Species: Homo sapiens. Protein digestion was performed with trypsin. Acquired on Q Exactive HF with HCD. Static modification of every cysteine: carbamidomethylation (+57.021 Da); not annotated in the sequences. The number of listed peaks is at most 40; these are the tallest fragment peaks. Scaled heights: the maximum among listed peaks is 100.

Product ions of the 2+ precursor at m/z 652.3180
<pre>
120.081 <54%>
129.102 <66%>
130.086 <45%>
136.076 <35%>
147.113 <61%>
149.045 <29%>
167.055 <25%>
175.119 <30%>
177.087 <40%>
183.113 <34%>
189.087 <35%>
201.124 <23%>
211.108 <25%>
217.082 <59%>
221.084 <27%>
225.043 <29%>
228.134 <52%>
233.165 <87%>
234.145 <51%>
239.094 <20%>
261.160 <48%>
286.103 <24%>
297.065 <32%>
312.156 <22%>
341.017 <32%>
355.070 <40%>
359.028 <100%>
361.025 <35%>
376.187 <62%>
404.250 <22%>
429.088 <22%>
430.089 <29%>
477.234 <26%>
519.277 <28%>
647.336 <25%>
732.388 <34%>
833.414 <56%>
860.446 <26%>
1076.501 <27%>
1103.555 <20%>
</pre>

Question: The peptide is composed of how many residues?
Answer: Its length is 11 residues.

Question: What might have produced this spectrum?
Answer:
#1 INNEWQDAVSK, secure

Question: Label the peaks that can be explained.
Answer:
129.10,y1-H2O
130.09,y1-NH3
147.11,y1
211.11,b2-NH3
228.13,b2
234.15,y2
404.25,y4
519.28,y5
647.34,y6
833.41,y7
1076.50,y9

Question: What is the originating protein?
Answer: Aldehyde dehydrogenase X, mitochondrial (ALDH1B1, P30837), residues 41 to 51.